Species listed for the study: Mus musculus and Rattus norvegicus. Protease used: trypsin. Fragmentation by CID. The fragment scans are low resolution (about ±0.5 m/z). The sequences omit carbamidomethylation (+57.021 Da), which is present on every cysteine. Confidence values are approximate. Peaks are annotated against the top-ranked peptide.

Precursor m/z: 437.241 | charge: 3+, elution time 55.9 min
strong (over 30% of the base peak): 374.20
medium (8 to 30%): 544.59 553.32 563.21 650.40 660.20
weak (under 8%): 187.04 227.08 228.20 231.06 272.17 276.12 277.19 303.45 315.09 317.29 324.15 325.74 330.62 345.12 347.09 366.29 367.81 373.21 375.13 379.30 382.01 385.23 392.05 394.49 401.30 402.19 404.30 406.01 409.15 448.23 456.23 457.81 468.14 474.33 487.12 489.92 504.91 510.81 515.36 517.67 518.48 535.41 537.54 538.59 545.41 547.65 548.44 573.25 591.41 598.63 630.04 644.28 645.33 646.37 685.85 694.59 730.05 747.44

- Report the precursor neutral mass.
  The calculation (m/z − 1.00728) × 3 returns 1308.701 Da.

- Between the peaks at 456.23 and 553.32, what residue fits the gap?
  Difference 97.09, in line with proline (P) (residue mass 97.05).

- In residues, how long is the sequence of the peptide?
  Residue count: 13.

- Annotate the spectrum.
  385.23: y3 +LPR, 456.23: y4 +A, 553.32: y5 +P, 650.40: y6 +P, 325.74: y6++, 747.44: y7 +P, 374.20: y7++, 276.12: b3 +AGF, 563.21: b6 +VGM, 660.20: b7 +P, 330.62: b7++

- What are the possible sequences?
  AGFVGMPPPALPR
Reliability: confident

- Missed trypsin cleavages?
  No, none.